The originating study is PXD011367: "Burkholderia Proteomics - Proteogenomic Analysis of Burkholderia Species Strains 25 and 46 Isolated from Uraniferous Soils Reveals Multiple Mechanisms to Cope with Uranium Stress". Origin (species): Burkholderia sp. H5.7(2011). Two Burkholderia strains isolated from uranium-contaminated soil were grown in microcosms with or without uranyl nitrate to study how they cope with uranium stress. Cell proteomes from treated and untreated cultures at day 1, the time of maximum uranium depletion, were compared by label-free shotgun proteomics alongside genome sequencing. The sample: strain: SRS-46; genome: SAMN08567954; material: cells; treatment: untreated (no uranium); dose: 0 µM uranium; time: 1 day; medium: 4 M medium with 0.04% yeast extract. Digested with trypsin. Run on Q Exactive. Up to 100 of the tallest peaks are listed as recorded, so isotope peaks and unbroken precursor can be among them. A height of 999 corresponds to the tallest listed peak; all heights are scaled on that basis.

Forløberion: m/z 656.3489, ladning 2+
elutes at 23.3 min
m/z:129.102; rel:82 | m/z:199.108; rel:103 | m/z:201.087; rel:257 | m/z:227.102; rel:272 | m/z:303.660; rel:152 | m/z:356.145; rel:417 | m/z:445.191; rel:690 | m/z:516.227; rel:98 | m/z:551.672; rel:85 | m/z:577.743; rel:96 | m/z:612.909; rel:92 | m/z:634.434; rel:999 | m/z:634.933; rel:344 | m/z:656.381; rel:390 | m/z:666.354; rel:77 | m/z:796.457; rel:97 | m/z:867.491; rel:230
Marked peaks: 445.191 [y4], 516.227 [y5 +A], 796.457 [b7], 867.491 [b8 +A], 201.087 [y2-H2O], 356.145 [int PEE]
Top candidate: LAQKQQVAPEEA [0.60]